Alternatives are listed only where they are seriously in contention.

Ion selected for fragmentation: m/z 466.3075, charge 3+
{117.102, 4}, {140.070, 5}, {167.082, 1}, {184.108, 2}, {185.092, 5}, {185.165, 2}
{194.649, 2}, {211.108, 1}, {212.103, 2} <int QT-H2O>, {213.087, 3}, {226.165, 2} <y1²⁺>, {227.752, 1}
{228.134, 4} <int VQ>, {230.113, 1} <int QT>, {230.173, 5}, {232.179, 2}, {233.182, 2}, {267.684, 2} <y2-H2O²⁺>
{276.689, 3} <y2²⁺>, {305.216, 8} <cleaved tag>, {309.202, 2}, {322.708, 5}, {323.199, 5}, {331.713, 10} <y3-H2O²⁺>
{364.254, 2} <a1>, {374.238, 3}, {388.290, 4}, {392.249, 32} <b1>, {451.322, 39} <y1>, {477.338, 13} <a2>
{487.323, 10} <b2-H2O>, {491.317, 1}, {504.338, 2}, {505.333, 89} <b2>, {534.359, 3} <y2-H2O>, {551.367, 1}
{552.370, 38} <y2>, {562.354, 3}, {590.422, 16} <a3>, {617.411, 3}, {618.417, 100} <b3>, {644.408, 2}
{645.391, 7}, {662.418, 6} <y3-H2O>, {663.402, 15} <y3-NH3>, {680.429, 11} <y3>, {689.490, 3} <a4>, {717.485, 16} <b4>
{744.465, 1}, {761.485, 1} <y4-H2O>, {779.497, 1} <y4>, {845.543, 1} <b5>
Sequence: (tmtpro)-SLLVQTK(tmtpro)
How sure: 99%
Lower-ranked matches: -
PTMs: a TMTpro tag on the N-terminus and a TMTpro tag on K7
Chemical formula: C51[13C]14H115N11[15N]4O17
Backbone bonds with an ion: 6 of 6
From protein: Large ribosomal subunit protein uL3 (RPL3, P39023)
Position in protein: 350-356
Organism: Homo sapiens

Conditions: The material is from Homo sapiens. Cleavage enzyme: trypsin. Peptide fragmentation: HCD.